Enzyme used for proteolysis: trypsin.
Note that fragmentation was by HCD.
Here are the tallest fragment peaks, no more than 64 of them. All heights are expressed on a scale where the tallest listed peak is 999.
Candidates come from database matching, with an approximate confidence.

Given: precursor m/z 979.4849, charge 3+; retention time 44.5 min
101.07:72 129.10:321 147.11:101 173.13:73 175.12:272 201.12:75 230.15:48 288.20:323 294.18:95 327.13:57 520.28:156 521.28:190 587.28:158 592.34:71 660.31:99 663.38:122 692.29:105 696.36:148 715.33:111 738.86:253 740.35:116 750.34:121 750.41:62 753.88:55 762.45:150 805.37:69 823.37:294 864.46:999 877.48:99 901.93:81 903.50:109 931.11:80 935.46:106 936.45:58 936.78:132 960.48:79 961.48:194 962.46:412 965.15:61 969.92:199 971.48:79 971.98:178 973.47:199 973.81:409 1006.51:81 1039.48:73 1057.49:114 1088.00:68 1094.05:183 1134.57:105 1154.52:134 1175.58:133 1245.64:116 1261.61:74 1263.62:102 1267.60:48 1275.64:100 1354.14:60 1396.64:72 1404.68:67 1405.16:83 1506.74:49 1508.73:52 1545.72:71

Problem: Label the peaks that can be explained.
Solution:
y_1 +K 147.11
y_5 592.34
y_6 +A 663.38
y_7 +V 762.45
y_8 +D 877.48
y_9 +E 1006.51
y_10 +Q 1134.57
y_11 +E 1263.62
y_12²⁺ +K 696.36
y_13 +D 1506.74
y_13²⁺ 753.88
y_19²⁺ 1094.05
y_20²⁺ +Y 1175.58
y_22²⁺ +GD 1261.61
y_24²⁺ +GQ 1354.14
y_25²⁺ +T 1404.68
y_25³⁺ 936.78
b_2 +KT 230.15
b_6 587.28
b_7 +Y 750.34
b_9 +PL 960.48
b_14 1545.72
b_16²⁺ +KE 901.93
b_19²⁺ +QED 1088.00
y_1-H2O 129.10
b_10-NH3 1057.49
p-H2O³⁺ 973.47
p-NH3³⁺ 973.81
imm Q 101.07

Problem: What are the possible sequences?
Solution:
  KTGQGDYPLNNELDKEQEDVASTTRK, fairly high